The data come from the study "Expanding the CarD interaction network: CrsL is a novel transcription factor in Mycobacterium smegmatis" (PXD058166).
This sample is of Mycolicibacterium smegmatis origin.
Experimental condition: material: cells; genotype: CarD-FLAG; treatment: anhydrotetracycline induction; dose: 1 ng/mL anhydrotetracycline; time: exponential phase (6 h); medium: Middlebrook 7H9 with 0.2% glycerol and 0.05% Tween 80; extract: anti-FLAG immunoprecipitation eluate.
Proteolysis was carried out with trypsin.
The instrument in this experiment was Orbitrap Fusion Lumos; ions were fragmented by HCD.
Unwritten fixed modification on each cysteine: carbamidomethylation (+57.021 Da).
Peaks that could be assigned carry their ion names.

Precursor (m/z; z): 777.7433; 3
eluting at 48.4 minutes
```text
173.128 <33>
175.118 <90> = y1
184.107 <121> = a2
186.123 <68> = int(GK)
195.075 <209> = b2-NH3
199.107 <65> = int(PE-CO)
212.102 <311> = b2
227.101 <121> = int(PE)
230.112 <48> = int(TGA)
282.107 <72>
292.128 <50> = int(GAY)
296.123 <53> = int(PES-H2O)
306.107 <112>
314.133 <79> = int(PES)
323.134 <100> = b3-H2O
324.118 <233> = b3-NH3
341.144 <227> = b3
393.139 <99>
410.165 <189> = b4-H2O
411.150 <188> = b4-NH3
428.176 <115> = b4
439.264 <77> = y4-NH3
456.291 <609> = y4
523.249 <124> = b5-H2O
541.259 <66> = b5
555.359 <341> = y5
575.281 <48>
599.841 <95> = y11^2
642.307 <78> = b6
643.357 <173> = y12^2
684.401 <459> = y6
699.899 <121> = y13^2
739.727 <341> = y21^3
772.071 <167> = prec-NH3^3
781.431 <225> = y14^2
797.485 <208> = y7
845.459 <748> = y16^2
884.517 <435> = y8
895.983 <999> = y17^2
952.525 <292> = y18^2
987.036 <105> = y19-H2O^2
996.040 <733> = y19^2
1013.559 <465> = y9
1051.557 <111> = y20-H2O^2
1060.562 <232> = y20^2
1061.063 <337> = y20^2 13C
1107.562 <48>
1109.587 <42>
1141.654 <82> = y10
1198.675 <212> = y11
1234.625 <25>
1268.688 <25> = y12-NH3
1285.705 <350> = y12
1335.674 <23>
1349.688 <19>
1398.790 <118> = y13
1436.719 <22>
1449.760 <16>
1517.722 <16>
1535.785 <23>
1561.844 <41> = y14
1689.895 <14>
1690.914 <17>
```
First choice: NPESLTGAYLSGKESIEVPAIR [99%]
Modifications: none
Formula: C102H167N27O35
Matched intensity: 94%
Protein match: UvrABC system protein A (uvrA, A0QYW4)
Position in protein: 594-615
Order not shown by the fragments: G7-A8, P19-I21